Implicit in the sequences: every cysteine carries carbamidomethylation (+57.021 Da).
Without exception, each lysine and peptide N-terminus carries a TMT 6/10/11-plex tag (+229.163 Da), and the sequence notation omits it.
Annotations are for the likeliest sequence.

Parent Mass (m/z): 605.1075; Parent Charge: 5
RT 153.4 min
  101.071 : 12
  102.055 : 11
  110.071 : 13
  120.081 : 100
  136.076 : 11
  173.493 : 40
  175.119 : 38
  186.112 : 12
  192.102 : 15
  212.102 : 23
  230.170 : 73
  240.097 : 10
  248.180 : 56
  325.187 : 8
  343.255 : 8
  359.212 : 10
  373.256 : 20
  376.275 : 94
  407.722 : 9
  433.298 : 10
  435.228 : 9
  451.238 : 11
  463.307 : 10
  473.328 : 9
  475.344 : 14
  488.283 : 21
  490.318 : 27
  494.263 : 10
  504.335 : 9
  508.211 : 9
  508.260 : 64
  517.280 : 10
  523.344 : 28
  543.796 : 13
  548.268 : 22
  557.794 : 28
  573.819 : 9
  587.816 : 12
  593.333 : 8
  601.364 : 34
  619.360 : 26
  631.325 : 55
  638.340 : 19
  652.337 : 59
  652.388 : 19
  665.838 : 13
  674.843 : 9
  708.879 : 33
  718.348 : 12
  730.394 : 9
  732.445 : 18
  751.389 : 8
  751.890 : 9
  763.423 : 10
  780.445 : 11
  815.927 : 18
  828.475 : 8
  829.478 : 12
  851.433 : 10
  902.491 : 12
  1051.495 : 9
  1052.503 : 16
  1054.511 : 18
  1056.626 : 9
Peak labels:
m/z 101.071: immonium Q
m/z 102.055: immonium E
m/z 120.081: immonium F
m/z 230.170: tag ion
m/z 376.275: y1
m/z 407.722: b6 2+
m/z 451.238: b7 2+
m/z 508.260: b8 2+
m/z 523.344: y2
m/z 557.794: b9 2+
m/z 631.325: b10 2+
m/z 652.388: y3
m/z 665.838: b11-H2O 2+
m/z 674.843: b11 2+
m/z 763.423: y4-NH3
m/z 780.445: y4
Match: RADGANSNVFSM[+15.9949]FEQTQIQEFK (prob. 90%)
Modified residues: oxidation on M12
Elemental formula: C126[13C]8H207N33[15N]2O42S
Calculated mass: 3020.5068 Da
Precursor mass error: -1.9 ppm
Share of listed intensity explained: 40%
Backbone bonds with an ion: 10 of 21
Source protein: MYL2 (MYL2, Q8MHY0)
Location: 9-30
Neutral mass: 3020.501 Da

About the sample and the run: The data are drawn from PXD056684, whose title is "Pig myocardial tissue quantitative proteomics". Source organism: Sus scrofa domesticus. Recorded for this sample: strain: Large White; material: myocardial tissue. Digestion was done with trypsin. For these measurements the instrument was Orbitrap Fusion and fragmentation was done by HCD.